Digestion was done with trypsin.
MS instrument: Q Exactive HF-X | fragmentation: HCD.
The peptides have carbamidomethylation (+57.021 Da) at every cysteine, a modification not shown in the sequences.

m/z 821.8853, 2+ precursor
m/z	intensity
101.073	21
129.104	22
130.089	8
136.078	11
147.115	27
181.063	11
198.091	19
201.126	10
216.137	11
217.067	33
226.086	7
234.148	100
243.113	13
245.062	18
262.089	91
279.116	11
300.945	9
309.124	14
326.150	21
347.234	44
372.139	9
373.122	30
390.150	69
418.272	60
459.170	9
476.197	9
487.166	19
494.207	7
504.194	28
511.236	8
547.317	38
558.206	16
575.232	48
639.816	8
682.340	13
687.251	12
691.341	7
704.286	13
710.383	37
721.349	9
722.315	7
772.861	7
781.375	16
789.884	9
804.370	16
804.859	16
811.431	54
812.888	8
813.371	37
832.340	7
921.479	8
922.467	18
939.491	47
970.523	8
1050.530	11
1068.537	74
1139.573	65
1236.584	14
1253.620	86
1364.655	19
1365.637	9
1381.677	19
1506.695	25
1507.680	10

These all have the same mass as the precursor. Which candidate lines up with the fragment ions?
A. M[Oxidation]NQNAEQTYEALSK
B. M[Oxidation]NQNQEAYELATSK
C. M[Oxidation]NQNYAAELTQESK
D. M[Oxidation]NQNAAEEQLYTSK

Answer: A
How many b and y ions match? 18 for A, 11 for B, 9 for C and 11 for D.

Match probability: 99%
Peaks accounted for: y1 147.115; y2 234.148; y3 347.234; y4 418.272; y5 547.317; y6 710.383; y7 811.431; y8 939.491; y9 1068.537; y10 1139.573; y11 1253.620; y12 1381.677; y12 2+ 691.341; b2 262.089; b3 390.150; b4 504.194; b5 575.232; b7 832.340; y1-H2O 129.104; y1-NH3 130.089; y2-H2O 216.137; y8-H2O 921.479; y8-NH3 922.467; y9-H2O 1050.530; y11-NH3 1236.584; y12-NH3 1364.655; y12-H2O 2+ 682.340; b2-CH4SO 198.091; b2-NH3 245.062; b3-CH4SO 326.150; b3-H2O 372.139; b3-NH3 373.122; b4-NH3 487.166; b5-CH4SO 511.236; b5-NH3 558.206; b6-NH3 687.251; a4 476.197; parent-CH4SO 2+ 789.884; parent-NH3 2+ 813.371; int LS 201.126; int NQ 243.113; immonium Q 101.073; immonium Y 136.078